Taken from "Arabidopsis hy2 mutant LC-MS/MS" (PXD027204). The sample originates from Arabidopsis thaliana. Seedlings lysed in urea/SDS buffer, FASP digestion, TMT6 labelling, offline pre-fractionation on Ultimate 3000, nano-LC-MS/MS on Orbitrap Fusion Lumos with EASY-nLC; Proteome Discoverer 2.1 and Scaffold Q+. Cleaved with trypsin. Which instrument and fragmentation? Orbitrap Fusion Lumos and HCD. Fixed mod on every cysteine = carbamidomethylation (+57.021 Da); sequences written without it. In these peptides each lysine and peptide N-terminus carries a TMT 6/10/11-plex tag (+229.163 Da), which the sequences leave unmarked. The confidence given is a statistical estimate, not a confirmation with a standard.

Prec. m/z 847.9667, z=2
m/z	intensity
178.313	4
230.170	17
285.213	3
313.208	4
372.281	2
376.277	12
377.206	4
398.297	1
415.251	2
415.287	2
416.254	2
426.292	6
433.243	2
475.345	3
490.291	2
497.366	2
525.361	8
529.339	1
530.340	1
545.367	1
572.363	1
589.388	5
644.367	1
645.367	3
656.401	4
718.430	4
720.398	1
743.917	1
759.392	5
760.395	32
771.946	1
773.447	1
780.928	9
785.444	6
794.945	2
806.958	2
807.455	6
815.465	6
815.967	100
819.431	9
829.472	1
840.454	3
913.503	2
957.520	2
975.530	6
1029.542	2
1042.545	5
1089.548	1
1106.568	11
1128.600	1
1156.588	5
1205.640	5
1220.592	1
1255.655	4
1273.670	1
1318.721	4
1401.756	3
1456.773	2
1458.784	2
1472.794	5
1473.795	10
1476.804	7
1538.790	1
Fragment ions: intact tag (230.170), y1 (376.277), b1 (377.206), b2-CH4SO (426.292), y2 (475.345), b2 (490.291), b3-CH4SO (525.361), y3-NH3 (572.363), y3 (589.388), b4-CH4SO (656.401), y4 (718.430), b4 (720.398), b5-CH4SO (785.444), precursor-CH4SO++ (815.967), b6-CH4SO (913.503), y6-H2O (957.520), y6 (975.530), b7-CH4SO (1042.545), y7-NH3 (1089.548), y7 (1106.568), b8-CH4SO (1156.588), y8 (1205.640), b8 (1220.592), b9-CH4SO (1255.655), y9 (1318.721)
Potential peptides:
* M[+15.9949]LVMEQENVK, 0.99
PTMs: oxidation on M1 | Elemental formula: C67[13C]8H129N15[15N]2O22S2 | Monoisotopic mass: 1693.9149 Da | Share of listed intensity explained: 61% | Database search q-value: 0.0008 | Neutral mass: 1693.919 Da | Order not fixed by the main ion series: E5-Q6